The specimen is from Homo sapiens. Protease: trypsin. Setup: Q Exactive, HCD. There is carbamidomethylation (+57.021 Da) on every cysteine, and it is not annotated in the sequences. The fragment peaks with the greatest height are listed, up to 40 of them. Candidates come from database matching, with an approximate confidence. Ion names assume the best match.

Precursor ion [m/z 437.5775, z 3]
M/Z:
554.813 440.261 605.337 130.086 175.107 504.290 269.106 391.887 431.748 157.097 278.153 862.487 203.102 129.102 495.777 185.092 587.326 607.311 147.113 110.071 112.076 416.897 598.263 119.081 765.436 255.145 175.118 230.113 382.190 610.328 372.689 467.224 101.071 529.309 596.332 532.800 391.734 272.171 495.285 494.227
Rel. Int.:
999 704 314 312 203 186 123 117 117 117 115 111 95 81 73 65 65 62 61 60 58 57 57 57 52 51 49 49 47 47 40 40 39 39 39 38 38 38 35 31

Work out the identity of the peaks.
ion	m/z
y1 +R	175.12
y2 +P	272.17
y5 +GSI	529.31
y7^2+ +PR	391.73
y8^2+ +P	440.26
y9^2+ +Q	504.29
y10^2+ +T	554.81
y11^2+ +T	605.34
b2 +TT	203.10
y2-NH3	255.15
y7-NH3	765.44
y8-NH3	862.49
y8-NH3^2+	431.75
y9-H2O^2+	495.29
y9-NH3^2+	495.78
y11-H2O^2+	596.33
b2-H2O	185.09
a2	175.11
int TQ	230.11
immonium Q	101.07

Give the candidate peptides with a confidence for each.
- TTTQPPRGSIPR: secure
Another precursor seems to contribute: MHITDMK (2+), giving y1 147.11, b2 269.11, y2 278.15, b3 382.19, y4 494.23, b5 598.26, y5 607.31